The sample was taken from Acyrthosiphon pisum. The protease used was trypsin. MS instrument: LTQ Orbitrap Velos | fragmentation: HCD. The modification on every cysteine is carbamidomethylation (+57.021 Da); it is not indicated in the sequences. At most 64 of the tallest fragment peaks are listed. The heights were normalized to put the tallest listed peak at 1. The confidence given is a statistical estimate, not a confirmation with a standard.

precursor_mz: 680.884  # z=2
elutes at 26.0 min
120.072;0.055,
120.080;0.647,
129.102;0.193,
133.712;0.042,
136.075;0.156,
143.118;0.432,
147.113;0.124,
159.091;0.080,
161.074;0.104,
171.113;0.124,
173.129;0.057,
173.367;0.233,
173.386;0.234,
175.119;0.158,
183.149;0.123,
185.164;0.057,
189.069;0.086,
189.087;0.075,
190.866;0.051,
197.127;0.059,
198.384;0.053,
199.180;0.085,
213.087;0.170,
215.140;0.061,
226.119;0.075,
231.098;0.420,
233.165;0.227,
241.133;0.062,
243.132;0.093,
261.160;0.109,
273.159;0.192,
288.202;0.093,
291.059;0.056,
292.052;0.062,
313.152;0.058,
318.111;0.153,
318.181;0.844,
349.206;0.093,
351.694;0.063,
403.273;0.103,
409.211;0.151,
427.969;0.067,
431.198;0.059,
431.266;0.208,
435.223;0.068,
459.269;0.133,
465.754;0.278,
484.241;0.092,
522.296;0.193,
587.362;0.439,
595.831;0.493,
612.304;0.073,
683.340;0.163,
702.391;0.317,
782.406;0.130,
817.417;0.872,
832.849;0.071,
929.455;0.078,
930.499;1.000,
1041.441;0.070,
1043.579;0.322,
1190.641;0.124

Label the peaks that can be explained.
y1 +R (175.119); y2 +L (288.202); y4 +GN (459.269); y5 +K (587.362); y6 +D (702.391); y6 2+ (351.694); y7 +D (817.417); y7 2+ (409.211); y8 +I (930.499); y8 2+ (465.754); y9 +I (1043.579); y9 2+ (522.296); y10 2+ +F (595.831); b2 +GL (171.113); b3 +F (318.181); b4 +I (431.266); a2 (143.118); a4 (403.273); int LF-CO (233.165); int LF (261.160); immonium F (120.080)

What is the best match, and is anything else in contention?
GLFIIDDKGNLR (confidence 0.99)

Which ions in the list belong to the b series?
b2, b3 and b4.